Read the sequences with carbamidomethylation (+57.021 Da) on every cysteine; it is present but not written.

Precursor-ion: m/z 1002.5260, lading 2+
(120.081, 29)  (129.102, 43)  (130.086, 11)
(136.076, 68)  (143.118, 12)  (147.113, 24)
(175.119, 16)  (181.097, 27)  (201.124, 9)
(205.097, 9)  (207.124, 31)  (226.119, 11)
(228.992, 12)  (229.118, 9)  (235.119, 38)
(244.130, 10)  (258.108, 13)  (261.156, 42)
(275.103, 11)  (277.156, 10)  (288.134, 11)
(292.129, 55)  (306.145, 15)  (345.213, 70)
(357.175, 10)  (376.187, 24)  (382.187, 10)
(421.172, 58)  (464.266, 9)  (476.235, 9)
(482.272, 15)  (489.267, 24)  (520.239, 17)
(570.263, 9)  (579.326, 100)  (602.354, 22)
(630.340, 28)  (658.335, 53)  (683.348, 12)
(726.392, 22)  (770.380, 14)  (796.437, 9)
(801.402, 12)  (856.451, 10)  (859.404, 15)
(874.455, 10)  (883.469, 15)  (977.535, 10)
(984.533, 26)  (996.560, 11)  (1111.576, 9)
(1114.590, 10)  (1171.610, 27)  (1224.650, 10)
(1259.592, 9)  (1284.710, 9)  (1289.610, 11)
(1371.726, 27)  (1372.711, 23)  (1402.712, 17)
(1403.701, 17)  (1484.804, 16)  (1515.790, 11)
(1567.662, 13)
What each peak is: no assignments
Peptide call: not identified

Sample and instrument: Experimental condition: organism: Metallosphaera javensis; material: whole cells; treatment: none (host monoculture). The digestion used trypsin. Fragment spectra were generated by HCD and measured on Orbitrap Exploris 480.